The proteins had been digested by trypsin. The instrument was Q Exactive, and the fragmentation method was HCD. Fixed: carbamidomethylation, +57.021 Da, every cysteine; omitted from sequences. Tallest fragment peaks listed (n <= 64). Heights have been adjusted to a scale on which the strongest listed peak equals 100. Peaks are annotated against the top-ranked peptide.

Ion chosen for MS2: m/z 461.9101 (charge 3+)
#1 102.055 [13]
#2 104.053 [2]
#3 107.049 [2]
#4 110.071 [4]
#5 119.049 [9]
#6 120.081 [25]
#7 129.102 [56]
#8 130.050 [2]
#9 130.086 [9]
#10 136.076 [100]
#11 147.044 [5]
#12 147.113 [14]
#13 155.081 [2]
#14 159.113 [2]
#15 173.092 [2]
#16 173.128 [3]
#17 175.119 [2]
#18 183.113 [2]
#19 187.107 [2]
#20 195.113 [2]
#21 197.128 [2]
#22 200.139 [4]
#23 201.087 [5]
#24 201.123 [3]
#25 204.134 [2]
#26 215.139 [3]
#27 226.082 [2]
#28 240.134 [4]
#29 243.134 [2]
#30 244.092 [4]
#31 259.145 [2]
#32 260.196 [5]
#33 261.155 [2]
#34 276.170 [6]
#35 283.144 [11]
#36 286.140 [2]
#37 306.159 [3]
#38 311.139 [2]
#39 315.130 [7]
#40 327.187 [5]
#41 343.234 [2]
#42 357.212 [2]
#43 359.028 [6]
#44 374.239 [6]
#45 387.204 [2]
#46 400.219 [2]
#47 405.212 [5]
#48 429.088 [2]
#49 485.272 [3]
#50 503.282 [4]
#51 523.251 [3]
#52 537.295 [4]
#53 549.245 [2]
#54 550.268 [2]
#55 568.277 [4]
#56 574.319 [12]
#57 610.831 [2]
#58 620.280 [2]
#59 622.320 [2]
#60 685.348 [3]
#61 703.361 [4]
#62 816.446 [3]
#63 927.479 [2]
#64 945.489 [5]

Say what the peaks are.
mz,ion
147.113,y1+
260.196,y2+
374.239,y3+
503.282,y4+
574.319,y5+
703.361,y6+
816.446,y7+
945.489,y8+
537.295,y9++
610.831,y10++
311.139,b2+
568.277,b4+
129.102,y1-H2O+
130.086,y1-NH3+
357.212,y3-NH3+
485.272,y4-H2O+
685.348,y6-H2O+
927.479,y8-H2O+
550.268,b4-H2O+
283.144,a2+
173.092,int(EA-CO)
201.087,int(EA)
215.139,int(EL-CO)
226.082,int(EN-H2O)
243.134,int(EL)
244.092,int(EN)
276.170,int(FK)
315.130,int(AEN)
387.204,int(FKE-H2O)
405.212,int(FKE)
102.055,imm. E
120.081,imm. F
136.076,imm. Y

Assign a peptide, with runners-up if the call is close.
YFKELEAENIK (confidence 99%)

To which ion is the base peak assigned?
m/z 136.076 represents imm. Y, namely the immonium ion of tyrosine.